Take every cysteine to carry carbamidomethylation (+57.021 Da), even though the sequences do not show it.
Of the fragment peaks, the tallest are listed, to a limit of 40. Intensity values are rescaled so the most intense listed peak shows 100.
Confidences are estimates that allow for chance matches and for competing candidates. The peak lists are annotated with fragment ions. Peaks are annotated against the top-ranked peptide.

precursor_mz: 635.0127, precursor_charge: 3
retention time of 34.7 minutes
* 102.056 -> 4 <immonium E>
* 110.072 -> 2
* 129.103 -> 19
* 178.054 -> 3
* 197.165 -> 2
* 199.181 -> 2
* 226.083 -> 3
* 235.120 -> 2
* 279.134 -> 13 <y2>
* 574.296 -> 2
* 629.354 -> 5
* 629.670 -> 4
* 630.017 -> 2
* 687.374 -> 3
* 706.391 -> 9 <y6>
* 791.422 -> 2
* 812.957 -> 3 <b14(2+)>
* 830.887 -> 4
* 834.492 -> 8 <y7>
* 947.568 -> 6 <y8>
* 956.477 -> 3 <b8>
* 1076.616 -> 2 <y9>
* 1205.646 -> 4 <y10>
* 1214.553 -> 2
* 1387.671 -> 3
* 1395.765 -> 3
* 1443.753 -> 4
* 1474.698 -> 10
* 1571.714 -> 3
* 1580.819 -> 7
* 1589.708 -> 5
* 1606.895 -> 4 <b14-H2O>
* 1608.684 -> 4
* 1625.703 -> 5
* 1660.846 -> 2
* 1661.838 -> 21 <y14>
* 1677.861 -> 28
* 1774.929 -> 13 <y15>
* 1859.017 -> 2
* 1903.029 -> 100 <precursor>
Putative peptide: KIDQNVEELKGRLTPY (near certain, 99%)
Chemical formula: C84H139N23O27
Theoretical neutral mass: 1902.0211 Da
Precursor mass error: -2.5 ppm
Intensity explained: 59%
Bond coverage: 8 of 15
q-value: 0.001
Organism: Homo sapiens
Observed mass: 1902.016 Da

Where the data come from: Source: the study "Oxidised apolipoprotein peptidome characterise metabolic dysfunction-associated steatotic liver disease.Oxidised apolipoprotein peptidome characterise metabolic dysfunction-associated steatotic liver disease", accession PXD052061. The sample was taken from Homo sapiens. Experimental condition: material: serum. Undigested sample; no protease applied. The data come from Q Exactive.